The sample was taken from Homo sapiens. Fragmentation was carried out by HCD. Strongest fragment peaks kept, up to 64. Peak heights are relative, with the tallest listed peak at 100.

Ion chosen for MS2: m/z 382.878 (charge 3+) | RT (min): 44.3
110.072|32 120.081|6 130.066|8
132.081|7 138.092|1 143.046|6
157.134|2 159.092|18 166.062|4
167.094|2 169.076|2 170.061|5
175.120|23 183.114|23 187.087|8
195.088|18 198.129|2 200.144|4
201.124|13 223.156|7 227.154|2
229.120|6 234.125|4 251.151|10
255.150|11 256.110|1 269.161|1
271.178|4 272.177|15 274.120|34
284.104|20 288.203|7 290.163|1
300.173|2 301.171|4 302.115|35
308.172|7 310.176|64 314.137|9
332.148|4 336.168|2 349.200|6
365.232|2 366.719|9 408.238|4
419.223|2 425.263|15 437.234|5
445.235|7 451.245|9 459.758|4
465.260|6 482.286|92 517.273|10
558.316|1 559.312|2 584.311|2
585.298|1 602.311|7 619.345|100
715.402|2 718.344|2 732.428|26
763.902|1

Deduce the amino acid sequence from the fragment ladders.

With m/z 382.878 and charge 3+, the precursor has a neutral mass of 1145.612 Da.

Here is the y series, read from the C-terminus and starting from water plus a proton (19.018):
y1 175.120: +156.102 = R
y2 288.203: +113.083 = L/I
y3 425.263: +137.060 = H
y4 482.286: +57.023 = G
y5 619.345: +137.059 = H
y6 732.428: +113.083 = L/I
What remains between the final y ion and the whole peptide (MH+)? 414.19 = a stretch of undetermined residues

Putting the steps together: (414.19 Da)LHGHLR. This is not a full sequence. L stands for leucine or isoleucine, which have the same mass.

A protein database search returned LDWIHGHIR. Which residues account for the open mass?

- LDW: calculated 414.190, observed 414.19
Peptide mass: 1145.609 Da (calculated).

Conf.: confident
Identified fragments: 110.07 imm. H, 159.09 imm. W, 167.09 HG-CO internal, 175.12 y1, 195.09 HG internal, 201.12 a2, 223.16 IH-CO internal, 229.12 b2, 251.15 IH internal, 271.18 y2-NH3, 272.18 WI-CO internal, 274.12 DW-CO internal, 288.20 y2, 300.17 WI internal, 302.12 DW internal, 308.17 IHG internal, 310.18 y5 2+, 332.15 HGH internal, 366.72 y6 2+, 408.24 y3-NH3, 425.26 y3, 437.23 WIH internal, 445.24 IHGH internal, 451.25 y7-NH3 2+, 459.76 y7 2+, 465.26 y4-NH3, 482.29 y4, 517.27 y8 2+, 619.35 y5, 715.40 y6-NH3, 732.43 y6